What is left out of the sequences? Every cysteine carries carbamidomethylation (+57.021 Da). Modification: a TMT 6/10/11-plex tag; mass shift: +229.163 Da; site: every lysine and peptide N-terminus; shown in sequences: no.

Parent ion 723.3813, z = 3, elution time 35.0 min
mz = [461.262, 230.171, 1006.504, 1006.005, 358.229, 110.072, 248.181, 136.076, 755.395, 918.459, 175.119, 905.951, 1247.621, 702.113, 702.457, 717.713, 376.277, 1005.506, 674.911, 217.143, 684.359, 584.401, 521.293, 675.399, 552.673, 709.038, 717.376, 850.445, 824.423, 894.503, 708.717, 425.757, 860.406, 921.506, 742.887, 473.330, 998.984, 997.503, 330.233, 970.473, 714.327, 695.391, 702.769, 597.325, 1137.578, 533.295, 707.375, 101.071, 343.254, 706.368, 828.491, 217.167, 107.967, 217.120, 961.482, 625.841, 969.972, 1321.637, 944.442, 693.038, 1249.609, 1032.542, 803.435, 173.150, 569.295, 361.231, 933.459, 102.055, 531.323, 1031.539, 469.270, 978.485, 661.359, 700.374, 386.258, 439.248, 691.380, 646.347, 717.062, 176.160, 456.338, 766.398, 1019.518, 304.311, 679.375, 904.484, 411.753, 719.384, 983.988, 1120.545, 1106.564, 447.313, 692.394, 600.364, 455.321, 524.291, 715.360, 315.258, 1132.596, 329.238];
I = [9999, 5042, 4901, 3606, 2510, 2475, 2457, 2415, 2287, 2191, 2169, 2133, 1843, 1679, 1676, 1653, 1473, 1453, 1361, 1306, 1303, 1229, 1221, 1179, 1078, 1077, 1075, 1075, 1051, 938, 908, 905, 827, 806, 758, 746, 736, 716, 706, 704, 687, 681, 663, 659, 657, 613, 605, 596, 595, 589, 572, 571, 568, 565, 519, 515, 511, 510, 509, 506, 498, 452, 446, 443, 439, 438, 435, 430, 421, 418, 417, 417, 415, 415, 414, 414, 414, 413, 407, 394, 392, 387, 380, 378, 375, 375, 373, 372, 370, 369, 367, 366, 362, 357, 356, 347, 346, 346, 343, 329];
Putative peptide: QYYAYLTDTQCKR
P(correct): 99%
Alternative assignments: n/a
Modifications: only the fixed ones
Calculated mass: 2167.1138 Da
Precursor error: +3.8 ppm
Matched intensity: 45%
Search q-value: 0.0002
Measured neutral mass: 2167.122 Da
Residues the ladder does not order: T9-K12
Peak identities: [(175.119, "y1 +R"), (921.506, "y5"), (461.262, "y5 2+"), (1137.578, "y7 +TD"), (569.295, "y7 2+"), (625.841, "y8 2+ +L"), (707.375, "y9 2+ +Y"), (742.887, "y10 2+ +A"), (824.423, "y11 2+ +Y"), (905.951, "y12 2+ +Y"), (358.229, "b1 +Q"), (521.293, "b2 +Y"), (684.359, "b3 +Y"), (755.395, "b4 +A"), (918.459, "b5 +Y"), (1031.539, "b6 +L"), (1132.596, "b7 +T"), (1247.621, "b8 +D"), (997.503, "b12 2+"), (803.435, "y4-NH3"), (904.484, "y5-NH3"), (1019.518, "y6-NH3"), (1120.545, "y7-NH3"), (330.233, "a1"), (717.376, "prec-H2O 3+"), (717.713, "prec-NH3 3+"), (101.071, "immonium Q"), (136.076, "immonium Y"), (230.171, "tag ion"), (1032.542, "b6 isotope")]

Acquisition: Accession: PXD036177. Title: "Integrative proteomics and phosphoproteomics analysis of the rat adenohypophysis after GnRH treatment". The sample analysed here came from Rattus norvegicus. Experimental condition: material: adenohypophysis; multiplexed conditions: negative control and GnRH (gonadorelin) treated. enzyme=trypsin. Setup: Q Exactive HF, HCD.